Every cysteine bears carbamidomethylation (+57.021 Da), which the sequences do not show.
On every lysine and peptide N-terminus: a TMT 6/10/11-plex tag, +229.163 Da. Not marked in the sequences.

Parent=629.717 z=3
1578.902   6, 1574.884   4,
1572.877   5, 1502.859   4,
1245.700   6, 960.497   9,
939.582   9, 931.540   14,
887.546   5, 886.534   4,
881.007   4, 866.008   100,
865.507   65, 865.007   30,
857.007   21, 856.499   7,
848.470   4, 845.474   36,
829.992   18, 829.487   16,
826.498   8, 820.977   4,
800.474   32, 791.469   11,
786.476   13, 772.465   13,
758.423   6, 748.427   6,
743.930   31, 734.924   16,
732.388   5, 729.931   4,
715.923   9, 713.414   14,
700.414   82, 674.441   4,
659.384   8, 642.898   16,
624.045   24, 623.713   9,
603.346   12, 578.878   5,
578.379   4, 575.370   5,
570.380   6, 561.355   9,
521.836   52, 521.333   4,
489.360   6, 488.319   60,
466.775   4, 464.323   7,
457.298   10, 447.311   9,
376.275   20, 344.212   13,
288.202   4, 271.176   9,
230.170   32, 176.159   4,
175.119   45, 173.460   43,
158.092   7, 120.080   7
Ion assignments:
| m/z | ion |
|---|---|
| 175.119 | y1 |
| 288.202 | y2 |
| 488.319 | y4 |
| 603.346 | y5 |
| 732.388 | y6 |
| 845.474 | y7 |
| 960.497 | y8 |
| 659.384 | y9^2 |
| 715.923 | y10^2 |
| 772.465 | y11^2 |
| 344.212 | b1 |
| 457.298 | b2 |
| 570.380 | b3 |
| 464.323 | b4^2 |
| 521.836 | b5^2 |
| 578.379 | b6^2 |
| 642.898 | b7^2 |
| 700.414 | b8^2 |
| 743.930 | b9^2 |
| 800.474 | b10^2 |
| 857.007 | b11^2 |
| 158.092 | y1-NH3 |
| 271.176 | y2-NH3 |
| 734.924 | b9-H2O^2 |
| 791.469 | b10-H2O^2 |
| 623.713 | prec-H2O^3 |
| 624.045 | prec-NH3^3 |
| 230.170 | intact tag |
| 578.878 | b6^2 iso1 |
Likeliest peptide: NLLKDLEDSLLR, 99%
Explained intensity: 56% | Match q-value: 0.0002 | From protein: Dynein axonemal heavy chain 10 (DNAH10, Q8IVF4) | Residues: 3587-3598 | Taxon: Homo sapiens | Observed mass: 1886.129 Da

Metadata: Taxonomy: Homo sapiens. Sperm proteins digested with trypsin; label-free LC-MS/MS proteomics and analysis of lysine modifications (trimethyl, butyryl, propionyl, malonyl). Protein digestion was performed with trypsin. The instrument was Orbitrap Fusion, and the fragmentation method was HCD.